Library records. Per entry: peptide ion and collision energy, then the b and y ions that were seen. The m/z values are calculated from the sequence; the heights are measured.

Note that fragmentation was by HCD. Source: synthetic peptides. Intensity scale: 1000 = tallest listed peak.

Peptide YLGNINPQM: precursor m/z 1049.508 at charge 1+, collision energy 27
773.3610	39 = y(7)
675.3461	368 = b(6)
561.3031	190 = b(5)
489.2126	387 = y(4)
448.2191	178 = b(4)
375.1697	1000 = y(3)
334.1761	21 = b(3)
278.1169	110 = y(2)
277.1547	75 = b(2)

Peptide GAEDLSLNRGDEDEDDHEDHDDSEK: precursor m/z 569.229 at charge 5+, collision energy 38
974.3698	323 = y(8)
845.3271	375 = y(7)
793.2797	80 = y(13)++
786.3059	830 = y(20)+++
757.2952	320 = y(19)+++
735.7662	101 = y(12)++
730.3002	440 = y(6)
719.6006	458 = y(18)+++
671.2449	246 = y(11)++
613.7314	375 = y(10)++
593.2413	237 = y(5)
556.2180	536 = y(9)++
478.2144	430 = y(4)
409.4901	80 = y(10)+++
373.1354	131 = b(4)
363.1874	659 = y(3)
276.1554	173 = y(2)
258.1085	90 = b(3)
147.1128	920 = y(1)
129.0659	1000 = b(2)

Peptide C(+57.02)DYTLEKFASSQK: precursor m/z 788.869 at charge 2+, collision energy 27
1138.6102	461 = y(10)
1037.5626	408 = y(9)
924.4785	652 = y(8)
795.4359	503 = y(7)
667.3409	222 = y(6)
651.3405	1000 = y(11)++
540.1759	365 = b(4)
449.2354	351 = y(4)
439.1282	540 = b(3)
276.0649	397 = b(2)

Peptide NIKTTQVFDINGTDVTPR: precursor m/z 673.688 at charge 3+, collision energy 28
1234.6062	89 = y(11)
1160.6310	74 = b(10)
1087.5378	209 = y(10)
1047.5470	621 = b(9)
972.5109	130 = y(9)
932.5200	186 = b(8)
859.4268	1000 = y(8)
785.4516	422 = b(7)
745.3839	787 = y(7)
731.3702	90 = y(13)++
688.3624	258 = y(6)
686.3832	517 = b(6)
667.3409	114 = y(12)++
587.3148	417 = y(5)
558.3246	243 = b(5)
524.2771	255 = b(9)++
472.2878	194 = y(4)
457.2769	63 = b(4)
393.2294	123 = b(7)++
373.2194	226 = y(3)
343.6952	140 = b(6)++
272.1717	282 = y(2)
228.1343	294 = b(2)
175.1190	133 = y(1)

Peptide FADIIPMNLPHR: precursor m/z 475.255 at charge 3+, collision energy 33
977.5349	52 = y(8)
864.4509	1000 = y(7)
767.3981	236 = y(6)
636.3576	405 = y(5)
560.3079	30 = b(5)
522.3147	107 = y(4)
489.2711	105 = y(8)++
447.2238	109 = b(4)
432.7291	469 = y(7)++
409.2306	617 = y(3)
384.2027	21 = y(6)++
334.1397	295 = b(3)
312.1779	18 = y(2)
219.1128	192 = b(2)
205.1190	50 = y(3)++
175.1190	177 = y(1)

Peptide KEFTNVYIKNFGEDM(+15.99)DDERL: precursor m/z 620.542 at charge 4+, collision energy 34
995.5197	132 = b(8)
882.4356	205 = b(7)
843.4121	134 = b(14)++
794.3349	101 = y(6)
742.8198	98 = y(12)++
721.3774	193 = b(12)++
719.3723	495 = b(6)
647.2995	782 = y(5)
619.3324	139 = b(10)++
532.2725	600 = y(4)
506.2609	183 = b(4)
498.2635	61 = b(8)++
462.2468	69 = b(11)+++
417.2456	1000 = y(3)
405.2133	98 = b(3)
288.2030	241 = y(2)
258.1448	99 = b(2)
132.1019	494 = y(1)

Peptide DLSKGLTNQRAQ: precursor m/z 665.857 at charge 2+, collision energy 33
1184.6382	4 = b(11)
1113.6011	8 = b(10)
1102.5963	114 = y(10)
1015.5643	108 = y(9)
957.5000	6 = b(9)
887.4694	1000 = y(8)
830.4479	182 = y(7)
829.4414	7 = b(8)
717.3638	405 = y(6)
715.3985	11 = b(7)
616.3162	172 = y(5)
614.3508	52 = b(6)
608.3439	107 = y(11)++
592.8228	42 = b(11)++
557.3042	59 = b(10)++
551.8018	372 = y(10)++
508.2858	356 = y(9)++
502.2732	83 = y(4)
501.2667	91 = b(5)
444.2453	33 = b(4)
415.7276	3 = y(7)++
374.2146	58 = y(3)
316.1503	68 = b(3)
229.1183	222 = b(2)
218.1135	27 = y(2)
147.0764	71 = y(1)

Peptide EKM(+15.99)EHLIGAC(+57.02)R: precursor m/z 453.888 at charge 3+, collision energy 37
955.4778	11 = y(8)
826.4352	31 = y(7)
784.3658	5 = b(6)
689.3763	203 = y(6)
671.2817	40 = b(5)
615.8077	1 = y(10)++
576.2922	689 = y(5)
551.7603	17 = y(9)++
478.2426	35 = y(8)++
463.2082	1000 = y(4)
413.7213	72 = y(7)++
406.1867	67 = y(3)
405.1802	7 = b(3)
392.6866	4 = b(6)++
336.1445	22 = b(5)++
335.1496	45 = y(2)
288.6497	8 = y(5)++
258.1448	7 = b(2)
203.5970	4 = y(3)++
175.1190	147 = y(1)

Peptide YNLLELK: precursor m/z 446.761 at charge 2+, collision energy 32
729.4505	708 = y(6)
615.4076	842 = y(5)
502.3235	782 = y(4)
389.2395	683 = y(3)
278.1135	997 = b(2)
260.1969	920 = y(2)
147.1128	1000 = y(1)

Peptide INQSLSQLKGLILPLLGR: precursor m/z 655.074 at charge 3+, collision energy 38
1407.9045	89 = y(13)
1320.8726	36 = y(12)
1192.8140	175 = y(11)
1182.6841	33 = b(11)
1079.7300	356 = y(10)
1069.6000	49 = b(10)
951.6349	865 = y(9)
925.5648	38 = y(17)++
894.6135	136 = y(8)
868.5433	26 = y(16)++
804.5140	96 = y(15)++
781.5294	333 = y(7)
760.9980	49 = y(14)++
704.4559	66 = y(13)++
668.4454	374 = y(6)
555.3613	1000 = y(5)
540.3686	74 = y(10)++
458.3085	126 = y(4)
443.2249	25 = b(4)
356.1928	53 = b(3)
345.2245	103 = y(3)
278.1843	128 = y(5)++
232.1404	87 = y(2)
228.1343	166 = b(2)
175.1190	119 = y(1)

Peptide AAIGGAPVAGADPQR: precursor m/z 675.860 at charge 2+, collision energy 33
1208.6382	13 = y(13)
1095.5542	206 = y(12)
1038.5327	80 = y(11)
981.5112	38 = y(10)
910.4741	721 = y(9)
813.4213	51 = y(8)
765.4254	1 = b(10)
714.3529	214 = y(7)
708.4039	3 = b(9)
643.3158	135 = y(6)
637.3668	8 = b(8)
604.8228	4 = y(13)++
586.2944	18 = y(5)
548.2807	2 = y(12)++
538.2984	7 = b(7)
515.2573	29 = y(4)
491.2592	12 = y(10)++
455.7407	194 = y(9)++
441.2456	61 = b(6)
407.2143	5 = y(8)++
400.2303	1000 = y(3)
370.2085	76 = b(5)
357.6801	1 = y(7)++
313.1870	21 = b(4)
303.1775	6 = y(2)
256.1656	38 = b(3)
175.1190	57 = y(1)
143.0815	46 = b(2)